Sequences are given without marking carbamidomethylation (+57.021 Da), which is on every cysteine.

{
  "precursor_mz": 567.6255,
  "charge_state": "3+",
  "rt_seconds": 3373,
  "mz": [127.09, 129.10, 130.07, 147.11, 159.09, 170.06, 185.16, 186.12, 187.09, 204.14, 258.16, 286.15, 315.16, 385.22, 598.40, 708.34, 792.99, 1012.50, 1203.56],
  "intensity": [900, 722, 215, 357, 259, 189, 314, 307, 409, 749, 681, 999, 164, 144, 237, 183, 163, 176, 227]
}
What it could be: {"VWVIGVDRDQEAEGK": "fairly confident, 90%"}
Calculated monoisotopic mass: 1699.8529 Da
Intensity explained: 62%
Bond coverage: 5 of 14
Source protein: Lipoprotein (SP_0845, A0A0H2UPF3)
Protein positions: 253-267
Organism: Streptococcus pneumoniae
Fragment matches: 147.11: y1; 204.14: y2; 1203.56: y11; 286.15: b2; 385.22: b3; 129.10: y1-H2O; 186.12: y2-H2O; 315.16: y3-H2O; 258.16: a2; 159.09: immonium W

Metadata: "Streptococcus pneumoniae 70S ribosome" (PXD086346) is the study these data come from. The sample was taken from Streptococcus pneumoniae TIGR4. Recorded for this sample: strain: TIGR4; material: purified 70S ribosome; genotype: wild type; extract: in-gel trypsin digest, three gel slices. The protease here was trypsin. Spectra from Q Exactive HF.